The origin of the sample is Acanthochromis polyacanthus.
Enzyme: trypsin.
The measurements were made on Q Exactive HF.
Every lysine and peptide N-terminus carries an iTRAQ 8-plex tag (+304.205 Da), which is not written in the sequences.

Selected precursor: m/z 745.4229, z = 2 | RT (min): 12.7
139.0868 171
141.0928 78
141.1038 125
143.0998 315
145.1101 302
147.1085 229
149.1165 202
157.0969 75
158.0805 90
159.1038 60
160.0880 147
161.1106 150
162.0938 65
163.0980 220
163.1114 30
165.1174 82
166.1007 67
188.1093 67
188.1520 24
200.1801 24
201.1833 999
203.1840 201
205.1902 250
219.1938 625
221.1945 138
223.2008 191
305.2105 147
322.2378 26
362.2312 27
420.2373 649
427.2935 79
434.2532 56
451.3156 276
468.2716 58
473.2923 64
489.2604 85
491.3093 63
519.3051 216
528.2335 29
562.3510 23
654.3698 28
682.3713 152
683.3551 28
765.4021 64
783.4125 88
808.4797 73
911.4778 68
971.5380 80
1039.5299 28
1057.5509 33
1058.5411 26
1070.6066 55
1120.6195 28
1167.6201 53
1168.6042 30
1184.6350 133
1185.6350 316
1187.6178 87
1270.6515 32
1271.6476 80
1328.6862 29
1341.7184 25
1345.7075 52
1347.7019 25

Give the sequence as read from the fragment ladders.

The neutral mass is 1488.831 Da for the 2+ precursor at m/z 745.4229.

For the y series, read from the C-terminus and start from water plus a proton (19.018):
y1 451.3156: +432.2978 = K(+304.21)
y ion 808.4797: +357.1641 = an unread stretch
y ion 971.5380: +163.0583 = Y
y ion 1070.6066: +99.0686 = V
From the last y ion to the whole peptide (MH+): 419.23 = D with the terminal +304.21

Stepping through the b ions from the N-terminus, beginning from a proton (1.007):
b1 420.2373: +419.2300 = D with the terminal +304.21
b2 519.3051: +99.0678 = V
b3 682.3713: +163.0662 = Y
b4 783.4125: +101.0412 = T
b5 911.4778: +128.0653 = Q
b6 1039.5299: +128.0521 = Q
Mass difference, last b ion to MH+ minus H2O: 432.30 = K(+304.21)

So the match is DVYTQQK, and its mass works out to 1488.840 Da.

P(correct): 99%
Peak annotations: 305.2105 whole tag | 420.2373 b1 | 451.3156 y1 | 491.3093 a2 | 519.3051 b2 | 562.3510 y2-17 | 654.3698 a3 | 682.3713 b3 | 765.4021 b4-18 | 783.4125 b4 | 808.4797 y4 | 911.4778 b5 | 971.5380 y5 | 1039.5299 b6 | 1070.6066 y6